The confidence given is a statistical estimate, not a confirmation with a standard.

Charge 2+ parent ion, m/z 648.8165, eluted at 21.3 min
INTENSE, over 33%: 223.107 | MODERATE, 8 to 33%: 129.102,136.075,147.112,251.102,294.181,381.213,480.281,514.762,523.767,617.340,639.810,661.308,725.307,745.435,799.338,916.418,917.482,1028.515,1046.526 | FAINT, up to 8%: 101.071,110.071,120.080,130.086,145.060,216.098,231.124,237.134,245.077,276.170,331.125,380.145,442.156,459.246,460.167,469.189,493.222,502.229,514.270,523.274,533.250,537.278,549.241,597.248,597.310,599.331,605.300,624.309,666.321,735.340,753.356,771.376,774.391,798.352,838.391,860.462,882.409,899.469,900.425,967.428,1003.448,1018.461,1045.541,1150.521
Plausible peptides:
* SYQ[+0.9840]GDKHVSFK | 0.99
Molecular formula: C58H85N15O19
Theoretical neutral mass: 1295.6146 Da
Error: +3.0 ppm
Matched intensity: 74%
Bonds covered: 10 of 10
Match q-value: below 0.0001
Order not fixed by the main ion series: none
Assigned peaks:
mz,ion
110.071,imm. H
120.080,imm. F
129.102,y1-H2O
130.086,y1-NH3
136.075,imm. Y
147.112,y1
223.107,a2
237.134,int. HV
251.102,b2
276.170,y2-H2O
294.181,y2
380.145,b3
381.213,y3
459.246,y8^2
480.281,y4
493.222,b9-H2O^2
502.229,b9^2
514.762,y9-H2O^2
523.767,y9^2
599.331,y5-H2O
605.300,y10^2
617.340,y5
639.810,p-H2O^2
745.435,y6
799.338,b7-H2O
860.462,y7
899.469,y8-H2O
916.418,b8
917.482,y8
1003.448,b9
1028.515,y9-H2O
1046.526,y9
1150.521,b10

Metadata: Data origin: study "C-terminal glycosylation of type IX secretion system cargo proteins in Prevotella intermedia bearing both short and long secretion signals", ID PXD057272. Organism of origin: Prevotella intermedia ATCC 25611 = DSM 20706. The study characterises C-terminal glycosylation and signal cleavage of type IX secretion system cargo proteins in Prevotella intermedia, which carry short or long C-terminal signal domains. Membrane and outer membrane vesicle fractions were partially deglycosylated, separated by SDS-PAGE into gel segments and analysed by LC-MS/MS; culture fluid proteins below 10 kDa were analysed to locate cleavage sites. Recorded for this sample: strain: ATCC 25611; medium: brain-heart infusion and tryptic soy broth with hemin, vitamin K and cysteine; time: 24 h growth. Peptides were produced with trypsin as the protease. The instrument used was Orbitrap Fusion Lumos.